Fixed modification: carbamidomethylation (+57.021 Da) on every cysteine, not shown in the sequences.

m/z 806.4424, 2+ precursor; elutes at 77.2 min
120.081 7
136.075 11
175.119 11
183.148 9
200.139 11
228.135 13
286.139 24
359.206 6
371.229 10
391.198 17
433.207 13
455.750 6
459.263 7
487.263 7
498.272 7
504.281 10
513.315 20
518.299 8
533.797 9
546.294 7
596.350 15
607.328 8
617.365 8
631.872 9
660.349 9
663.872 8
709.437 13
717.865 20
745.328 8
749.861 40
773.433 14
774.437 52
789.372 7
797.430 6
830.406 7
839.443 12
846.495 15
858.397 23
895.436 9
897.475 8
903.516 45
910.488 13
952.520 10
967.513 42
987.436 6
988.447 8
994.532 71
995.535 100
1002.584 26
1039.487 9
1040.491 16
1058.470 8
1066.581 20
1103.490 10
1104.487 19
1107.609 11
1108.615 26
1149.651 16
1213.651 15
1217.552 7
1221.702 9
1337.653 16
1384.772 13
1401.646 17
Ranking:
1. IGDLFVGHLM(+15.99)PQLR: 90%
Modified residues: oxidation on M10 | Molecular formula: C73H118N20O19S | Calculated monoisotopic mass: 1610.8603 Da | Cleavages seen: 9 of 13 | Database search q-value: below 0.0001 | Measured neutral mass: 1610.870 Da
Ions assigned: precursor-CH4SO++ = 774.437 | y8-CH4SO = 903.516 | y8 = 967.513 | y9-CH4SO = 1002.584 | b3 = 286.139 | y9 = 1066.581 | y4 = 513.315 | y10-CH4SO = 1149.651 | y10 = 1213.651 | y5-CH4SO = 596.350 | y7-CH4SO = 846.495 | y6 = 773.433 | internal GDLF = 433.207 | y6-CH4SO = 709.437 | y7 = 910.488 | b8 = 839.443 | y1 = 175.119 | b9 = 952.520 | y5 = 660.349 | y9++ = 533.797 | y11-CH4SO++ = 631.872 | y11++ = 663.872 | a5 = 518.299 | y10++ = 607.328 | b5 = 546.294 | imm(F) = 120.081 | y7++ = 455.750 | precursor-H2O++ = 797.430

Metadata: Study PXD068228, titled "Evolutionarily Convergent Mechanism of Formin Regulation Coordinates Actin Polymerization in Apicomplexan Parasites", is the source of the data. Biological source: Toxoplasma gondii ME49. The study asks how formin 1 (FRM1) in Toxoplasma gondii is positioned at the parasite apex and regulated during the switch from intracellular replication to motility. Proteins bound to beads, likely co-purifying with FRM1, were identified by mass spectrometry; this revealed a complex with a protein methyltransferase. The sample: strain: ME49; extract: in-gel tryptic digest. Protein cleavage by trypsin. Mass spectrometer: Orbitrap Eclipse.